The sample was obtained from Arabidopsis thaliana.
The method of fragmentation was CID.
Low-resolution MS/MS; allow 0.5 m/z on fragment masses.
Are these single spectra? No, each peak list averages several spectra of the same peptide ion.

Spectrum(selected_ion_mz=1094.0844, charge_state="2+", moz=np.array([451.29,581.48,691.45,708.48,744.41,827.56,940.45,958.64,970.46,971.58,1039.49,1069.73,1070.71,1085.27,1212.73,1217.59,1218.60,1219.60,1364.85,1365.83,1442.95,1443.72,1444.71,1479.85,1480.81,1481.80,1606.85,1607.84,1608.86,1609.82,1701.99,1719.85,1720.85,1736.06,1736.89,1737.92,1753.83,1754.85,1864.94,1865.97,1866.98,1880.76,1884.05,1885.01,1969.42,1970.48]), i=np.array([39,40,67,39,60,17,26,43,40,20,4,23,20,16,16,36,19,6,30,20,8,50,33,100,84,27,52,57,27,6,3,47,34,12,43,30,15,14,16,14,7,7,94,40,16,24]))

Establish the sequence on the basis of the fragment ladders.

The precursor's neutral mass is 2186.154 Da, given m/z 1094.0844 and charge 2+.

y series, reading in from the C-terminus, initial value water plus a proton (19.018):
y1 451.29: +432.27 = K(+304.21)
y3 708.48: +257.19 = a gap, perhaps A + W, or E + Q, or R + T
y5 970.46: +261.98 = a gap, perhaps D + F, or D + M(+15.99), or M + M, or V + Y
y6 1069.73: +99.27 = V
y ion 1443.72: +373.99 = an unresolved gap
y ion 1606.85: +163.13 = Y
y ion 1719.85: +113.00 = L/I
Remainder from the last y ion to MH+: 467.31 = Y with the terminal +304.21

Reading from the N-terminal end, the b series starts at a proton (1.007):
b2 581.48: +580.47 = a gap, perhaps E + F, or E + M(+15.99), or L/I + Y, after taking off the terminal +304.21
b3 744.41: +162.93 = Y
b5 958.64: +214.23 = a gap, perhaps D + V, or L/I + T
b7 1217.59: +258.95 = a gap, perhaps C + R, or M + Q
b8 1364.85: +147.26 = F
b9 1479.85: +115.00 = D
b10 1607.84: +127.99 = Q
b11 1736.89: +129.05 = E
From: last b ion; to: whole peptide (MH+ - H2O); difference: 432.26 = K(+304.21)

The complement of y 1069.73 lies 159.80 from b 958.64: a gap, perhaps C + G

Combined: (itraq8)-YLY<gap 214.23><gap 159.80>VFDQEK(itraq8). These steps give only the mass of each gap. Mass does not tell L from I, so L stands for either.

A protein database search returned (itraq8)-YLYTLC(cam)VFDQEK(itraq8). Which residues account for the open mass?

TL accounts for the 214.23 gap (calc. 214.132).
C(cam) accounts for the 159.80 gap (calc. 160.031).
Peptide mass: 2186.154 Da (calculated).

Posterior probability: 99%
Ions assigned: y1 451.29 | y3 708.48 | y5 970.46 | y6 1069.73 | y9 1443.72 | y10 1606.85 | y11 1719.85 | b2 581.48 | b3 744.41 | b5 958.64 | b7 1217.59 | b8 1364.85 | b9 1479.85 | b10 1607.84 | b11 1736.89 | y3-NH3 691.45 | y7-NH3 1212.73 | y11-H2O 1701.99 | b4-H2O 827.56 | b5-H2O 940.45 | precursor-H2O++ 1085.27 | y5 isotope 971.58 | b7 isotope 1218.60 | b8 isotope 1365.83 | y9 isotope 1444.71 | b9 isotope 1480.81 | b10 isotope 1608.86 | y11 isotope 1720.85 | b11 isotope 1737.92